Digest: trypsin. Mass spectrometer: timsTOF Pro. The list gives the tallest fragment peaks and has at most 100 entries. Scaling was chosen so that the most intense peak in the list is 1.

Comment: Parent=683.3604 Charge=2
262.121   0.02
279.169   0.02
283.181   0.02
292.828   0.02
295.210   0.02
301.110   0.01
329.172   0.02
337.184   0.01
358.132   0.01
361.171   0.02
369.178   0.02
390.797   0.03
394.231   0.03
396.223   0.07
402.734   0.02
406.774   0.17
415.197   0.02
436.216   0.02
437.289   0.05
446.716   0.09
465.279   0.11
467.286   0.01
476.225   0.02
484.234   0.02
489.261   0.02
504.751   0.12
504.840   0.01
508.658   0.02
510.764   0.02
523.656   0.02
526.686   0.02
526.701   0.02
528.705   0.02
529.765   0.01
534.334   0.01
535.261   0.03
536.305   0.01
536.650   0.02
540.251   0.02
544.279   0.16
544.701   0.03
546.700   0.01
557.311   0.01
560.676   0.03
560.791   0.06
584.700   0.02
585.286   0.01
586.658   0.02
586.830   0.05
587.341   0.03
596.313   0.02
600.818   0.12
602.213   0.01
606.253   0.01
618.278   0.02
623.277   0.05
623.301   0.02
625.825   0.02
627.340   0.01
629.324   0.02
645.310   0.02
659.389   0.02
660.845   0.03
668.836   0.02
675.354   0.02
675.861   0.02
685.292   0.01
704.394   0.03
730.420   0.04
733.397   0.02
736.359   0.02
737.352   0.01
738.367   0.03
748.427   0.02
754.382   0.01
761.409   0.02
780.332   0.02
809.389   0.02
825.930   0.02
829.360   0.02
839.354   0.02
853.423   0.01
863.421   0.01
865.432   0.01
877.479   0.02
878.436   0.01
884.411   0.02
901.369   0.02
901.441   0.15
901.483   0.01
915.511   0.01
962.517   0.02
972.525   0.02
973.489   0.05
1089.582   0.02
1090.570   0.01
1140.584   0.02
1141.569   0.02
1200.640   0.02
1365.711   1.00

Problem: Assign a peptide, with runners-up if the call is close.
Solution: PKPAAPPAGQGDLF
Reliability: high

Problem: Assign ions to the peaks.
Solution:
279.17	y2
295.21	a3
358.13	int GQGD
394.23	b9^2
437.29	a5
465.28	b5
544.28	b12^2
600.82	b13^2
618.28	y6-H2O
625.83	y13-H2O^2
659.39	b7
730.42	b8
884.41	y9-NH3
901.44	y9
915.51	b10
972.53	b11
1140.58	y12
1200.64	b13
1365.71	parent

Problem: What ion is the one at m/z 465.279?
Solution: m/z 465.279 = b5; the first 5 residues (PKPAA), charge 1+.

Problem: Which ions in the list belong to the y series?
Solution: y2, y9 and y12.

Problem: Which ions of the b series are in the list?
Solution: b5, b7, b8, b9, b10, b11, b12 and b13.